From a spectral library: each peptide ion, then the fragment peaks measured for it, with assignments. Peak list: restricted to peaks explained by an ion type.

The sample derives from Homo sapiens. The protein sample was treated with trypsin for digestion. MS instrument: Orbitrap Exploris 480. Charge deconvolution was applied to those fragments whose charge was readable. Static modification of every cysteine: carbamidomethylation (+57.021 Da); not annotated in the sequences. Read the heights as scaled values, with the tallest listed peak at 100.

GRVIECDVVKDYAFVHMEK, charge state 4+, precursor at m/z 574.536
MZ: 2295.136; intensity: 100.00; ion: p
MZ: 1028.524; intensity: 17.82; ion: b9
MZ: 830.380; intensity: 17.79; ion: b7
MZ: 544.257; intensity: 16.70; ion: y4
MZ: 1271.647; intensity: 15.57; ion: b11
MZ: 790.395; intensity: 13.56; ion: y6
MZ: 929.458; intensity: 11.88; ion: b8
MZ: 1267.616; intensity: 10.63; ion: y10
MZ: 1505.745; intensity: 10.36; ion: b13
MZ: 2149.032; intensity: 9.02; ion: b18
MZ: 1366.687; intensity: 8.88; ion: y11
MZ: 1434.707; intensity: 8.65; ion: b12
MZ: 861.435; intensity: 8.58; ion: y7
MZ: 555.332; intensity: 7.99; ion: b5
MZ: 407.198; intensity: 7.04; ion: y3
MZ: 1652.822; intensity: 6.63; ion: b14
MZ: 1751.888; intensity: 6.15; ion: b15
MZ: 272.632; intensity: 6.00; ion: y4++
MZ: 426.287; intensity: 4.14; ion: b4
MZ: 570.273; intensity: 4.09; ion: y9++
MZ: 643.326; intensity: 3.90; ion: y5
MZ: 1477.760; intensity: 3.67; ion: a13
Match confidence: confident

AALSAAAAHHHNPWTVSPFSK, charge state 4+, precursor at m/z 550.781
MZ: 1944.957; intensity: 100.00; ion: y18
MZ: 1048.551; intensity: 51.92; ion: y9
MZ: 765.420; intensity: 36.53; ion: y7
MZ: 1857.928; intensity: 36.13; ion: y17
MZ: 2058.040; intensity: 31.43; ion: y19
MZ: 1786.889; intensity: 31.24; ion: y16
MZ: 664.363; intensity: 18.73; ion: y6
MZ: 1436.718; intensity: 18.67; ion: y12
MZ: 478.270; intensity: 18.18; ion: y4
MZ: 565.300; intensity: 17.32; ion: y5
MZ: 1715.843; intensity: 14.01; ion: y15
MZ: 1927.932; intensity: 12.91; ion: y18-NH3
MZ: 1644.818; intensity: 11.70; ion: y14
MZ: 787.394; intensity: 10.81; ion: y13++
MZ: 2041.015; intensity: 7.50; ion: y19-NH3
Match confidence: confident

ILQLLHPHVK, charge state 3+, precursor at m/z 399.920
MZ: 480.294; intensity: 100.00; ion: y4
MZ: 199.181; intensity: 78.53; ion: a2
MZ: 1084.671; intensity: 68.27; ion: y9
MZ: 477.785; intensity: 60.68; ion: y8-NH3++
MZ: 129.103; intensity: 52.49; ion: y1-H2O
MZ: 147.114; intensity: 47.04; ion: y1
MZ: 730.440; intensity: 39.84; ion: y6
MZ: 971.589; intensity: 37.75; ion: y8
MZ: 130.087; intensity: 24.75; ion: y1-NH3
MZ: 617.354; intensity: 23.44; ion: y5
MZ: 355.238; intensity: 22.28; ion: b3
MZ: 227.176; intensity: 22.16; ion: b2
MZ: 383.244; intensity: 15.93; ion: y3
MZ: 843.518; intensity: 15.18; ion: y7
MZ: 246.183; intensity: 14.49; ion: y2
MZ: 309.180; intensity: 14.37; ion: y5++
Match confidence: confident

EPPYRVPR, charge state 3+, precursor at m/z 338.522
MZ: 787.461; intensity: 100.00; ion: y6
MZ: 690.408; intensity: 22.03; ion: y5
MZ: 209.093; intensity: 12.51; ion: b2-H2O
MZ: 884.514; intensity: 6.22; ion: y7
MZ: 770.435; intensity: 5.87; ion: y6-NH3
MZ: 527.344; intensity: 4.43; ion: y4
MZ: 272.174; intensity: 2.61; ion: y2
MZ: 673.383; intensity: 2.45; ion: y5-NH3
MZ: 175.120; intensity: 2.14; ion: y1
MZ: 417.228; intensity: 1.68; ion: int(PYR)
MZ: 371.241; intensity: 1.65; ion: y3
MZ: 625.314; intensity: 1.05; ion: b5-H2O
MZ: 136.077; intensity: 1.03; ion: immonium Y
Match confidence: confident